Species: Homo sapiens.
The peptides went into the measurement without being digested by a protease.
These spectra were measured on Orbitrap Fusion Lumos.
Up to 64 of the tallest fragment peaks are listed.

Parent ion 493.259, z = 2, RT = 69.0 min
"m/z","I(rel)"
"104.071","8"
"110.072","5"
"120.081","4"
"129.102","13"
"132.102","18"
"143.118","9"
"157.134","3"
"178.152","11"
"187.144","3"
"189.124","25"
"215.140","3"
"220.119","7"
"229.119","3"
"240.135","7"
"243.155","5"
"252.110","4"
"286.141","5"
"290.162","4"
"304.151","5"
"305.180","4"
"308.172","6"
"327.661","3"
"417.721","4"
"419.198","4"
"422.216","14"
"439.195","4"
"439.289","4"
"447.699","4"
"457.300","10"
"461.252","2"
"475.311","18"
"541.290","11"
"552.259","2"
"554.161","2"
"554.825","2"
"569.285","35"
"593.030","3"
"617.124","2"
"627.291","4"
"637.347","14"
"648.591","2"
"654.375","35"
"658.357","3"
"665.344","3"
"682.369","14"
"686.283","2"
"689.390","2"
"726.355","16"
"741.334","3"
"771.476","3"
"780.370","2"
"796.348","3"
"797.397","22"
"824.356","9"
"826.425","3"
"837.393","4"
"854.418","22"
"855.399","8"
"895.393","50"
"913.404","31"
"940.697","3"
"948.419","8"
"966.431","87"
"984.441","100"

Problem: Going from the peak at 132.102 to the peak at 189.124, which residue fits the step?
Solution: The match is glycine (G): gap 57.022, residue mass 57.021.

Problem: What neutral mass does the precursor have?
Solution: By the relation M = (m/z − 1.00728) × 2, M is 984.503 Da.

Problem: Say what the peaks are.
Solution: immonium H 110.072 | immonium F 120.081 | y1 132.102 | a2 143.118 | y2 189.124 | y3-H2O 286.141 | b3-H2O 290.162 | y3 304.151 | b3 308.172 | b8-NH3^2+ 419.198 | b4 422.216 | a5 541.290 | b5-NH3 552.259 | b5 569.285 | a6 654.375 | b6-NH3 665.344 | b6 682.369 | b7-NH3 780.370 | b7 797.397 | a8 826.425 | b8-NH3 837.393 | b8 854.418

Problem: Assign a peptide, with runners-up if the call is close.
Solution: GLHNFIDGL (confidence 99%)

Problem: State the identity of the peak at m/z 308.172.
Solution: That peak, m/z 308.172, is b3: the first 3 residues (GLH), charge 1+.

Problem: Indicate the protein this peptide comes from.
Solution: Metal cation symporter ZIP14 (SLC39A14, Q15043), residues 345 to 353.

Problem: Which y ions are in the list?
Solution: y1, y2 and y3.

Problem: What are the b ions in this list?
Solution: b3, b4, b5, b6, b7 and b8.